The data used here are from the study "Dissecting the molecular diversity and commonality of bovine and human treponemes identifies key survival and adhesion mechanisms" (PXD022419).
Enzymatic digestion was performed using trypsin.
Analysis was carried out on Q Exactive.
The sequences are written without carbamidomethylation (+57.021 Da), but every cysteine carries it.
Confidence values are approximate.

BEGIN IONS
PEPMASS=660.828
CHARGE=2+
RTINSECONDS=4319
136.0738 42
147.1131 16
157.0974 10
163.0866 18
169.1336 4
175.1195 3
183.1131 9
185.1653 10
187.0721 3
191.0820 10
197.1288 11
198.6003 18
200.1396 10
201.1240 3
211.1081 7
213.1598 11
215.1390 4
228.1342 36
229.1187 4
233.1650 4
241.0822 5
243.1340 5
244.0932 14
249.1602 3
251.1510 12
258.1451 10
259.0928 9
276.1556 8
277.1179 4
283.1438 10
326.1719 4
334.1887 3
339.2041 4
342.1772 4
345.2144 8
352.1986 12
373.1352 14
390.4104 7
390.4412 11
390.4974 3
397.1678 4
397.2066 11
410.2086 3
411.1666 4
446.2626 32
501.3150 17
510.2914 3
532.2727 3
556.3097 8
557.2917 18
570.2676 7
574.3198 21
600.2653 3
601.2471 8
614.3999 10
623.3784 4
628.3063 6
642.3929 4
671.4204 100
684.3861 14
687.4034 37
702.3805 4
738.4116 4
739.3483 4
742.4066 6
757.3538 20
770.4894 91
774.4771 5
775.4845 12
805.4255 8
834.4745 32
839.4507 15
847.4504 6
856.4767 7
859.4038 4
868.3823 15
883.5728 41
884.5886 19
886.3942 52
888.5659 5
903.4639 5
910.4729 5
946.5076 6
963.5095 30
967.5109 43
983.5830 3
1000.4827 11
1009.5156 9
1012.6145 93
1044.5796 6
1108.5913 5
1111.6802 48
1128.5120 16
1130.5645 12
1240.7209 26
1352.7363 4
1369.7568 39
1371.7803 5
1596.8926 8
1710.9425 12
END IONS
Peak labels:
147.1131 y1
397.2066 y3
510.2914 y4
623.3784 y5
738.4116 y6
839.4507 y7
967.5109 y9
1130.5645 y10
191.0820 b1
411.1666 b3
163.0866 a1
136.0738 imm(Y)
Candidate: (+43.01)-FYGATDIISYK
Probability correct: 40%
Alternatives: something unlisted - 60%